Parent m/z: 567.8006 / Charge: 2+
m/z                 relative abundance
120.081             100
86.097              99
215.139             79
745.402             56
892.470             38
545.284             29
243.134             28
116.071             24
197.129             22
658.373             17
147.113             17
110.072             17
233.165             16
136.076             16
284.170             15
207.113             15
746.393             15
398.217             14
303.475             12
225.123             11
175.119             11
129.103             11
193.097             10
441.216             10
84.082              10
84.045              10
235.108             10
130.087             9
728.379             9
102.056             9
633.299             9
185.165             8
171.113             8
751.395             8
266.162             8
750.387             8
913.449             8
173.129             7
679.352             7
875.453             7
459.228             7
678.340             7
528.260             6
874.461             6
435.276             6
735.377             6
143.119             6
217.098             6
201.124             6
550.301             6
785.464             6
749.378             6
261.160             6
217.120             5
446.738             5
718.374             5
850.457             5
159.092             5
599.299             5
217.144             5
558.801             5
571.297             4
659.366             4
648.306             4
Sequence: ELFSLFNHK, 99%
Formula: C54H79N13O14 | Theoretical neutral mass: 1133.5869 Da | Explained intensity: 72% | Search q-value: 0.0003 | Source protein: Probable pseudouridine-5'-phosphatase (Gs1l, Q94529) | Protein positions: 130-138 | Protein's organism: Drosophila melanogaster | Residues whose order the peaks leave open: E1-L2
Peaks accounted for: 84.045: E-H2O immonium, 84.082: K-NH3 immonium, 86.097: L/I immonium, 102.056: a1, 110.072: H immonium, 120.081: F immonium, 129.103: y1-H2O, 130.087: y1-NH3, 147.113: y1, 173.129: int. SL-CO, 201.124: int. SL, 207.113: int. FS-CO, 215.139: a2, 217.098: int. FS-H2O, 225.123: b2-H2O, 233.165: int. LF-CO, 235.108: int. FS, 243.134: b2, 261.160: int. LF, 266.162: y2-H2O, 284.170: y2, 398.217: y3, 446.738: y7(2+), 459.228: b4-H2O, 528.260: y4-NH3, 545.284: y4, 558.801: p-H2O(2+), 658.373: y5, 728.379: y6-NH3, 745.402: y6, 874.461: y7-H2O, 875.453: y7-NH3, 892.470: y7

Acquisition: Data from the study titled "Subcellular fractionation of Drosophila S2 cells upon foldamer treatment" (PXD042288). The sample comes from Drosophila melanogaster. Experimental condition: material: cultured cells; medium: Schneider's Drosophila medium; time: 48 h. Digestion enzyme: trypsin. Fragment spectra were generated by HCD and measured on Q Exactive HF.